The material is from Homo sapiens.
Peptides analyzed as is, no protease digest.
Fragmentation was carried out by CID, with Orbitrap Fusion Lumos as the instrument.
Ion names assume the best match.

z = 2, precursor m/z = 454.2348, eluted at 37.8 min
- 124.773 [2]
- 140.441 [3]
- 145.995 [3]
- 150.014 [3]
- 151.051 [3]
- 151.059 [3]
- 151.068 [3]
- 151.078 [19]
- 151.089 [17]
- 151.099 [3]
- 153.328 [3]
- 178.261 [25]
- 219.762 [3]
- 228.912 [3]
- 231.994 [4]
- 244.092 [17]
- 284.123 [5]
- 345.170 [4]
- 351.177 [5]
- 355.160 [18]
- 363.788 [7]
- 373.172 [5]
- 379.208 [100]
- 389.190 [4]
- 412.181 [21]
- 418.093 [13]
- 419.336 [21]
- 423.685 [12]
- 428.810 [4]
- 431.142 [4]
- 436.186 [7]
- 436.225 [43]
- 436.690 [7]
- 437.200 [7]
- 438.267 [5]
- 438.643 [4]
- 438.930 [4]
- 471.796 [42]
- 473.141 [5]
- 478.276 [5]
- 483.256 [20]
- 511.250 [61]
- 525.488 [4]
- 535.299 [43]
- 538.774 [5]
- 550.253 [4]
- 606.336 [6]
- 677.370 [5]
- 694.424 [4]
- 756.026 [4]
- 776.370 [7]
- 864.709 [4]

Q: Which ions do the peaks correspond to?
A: {"y3 +GRF": 379.208, "y4 +V": 478.276, "y5 +G": 535.299, "y6 +A": 606.336, "y7 +A": 677.370, "b4": 373.172, "b3-H2O": 284.123, "b4-H2O": 355.160, "b5-H2O": 412.181, "b6-H2O": 511.250}

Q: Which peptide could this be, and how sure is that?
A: ETAAGVGRF 99%

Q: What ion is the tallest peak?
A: For m/z 379.208, the assignment is y3: the last 3 residues (GRF), charge 1+.

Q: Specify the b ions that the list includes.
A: b4.

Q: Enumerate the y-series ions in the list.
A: y3, y4, y5, y6 and y7.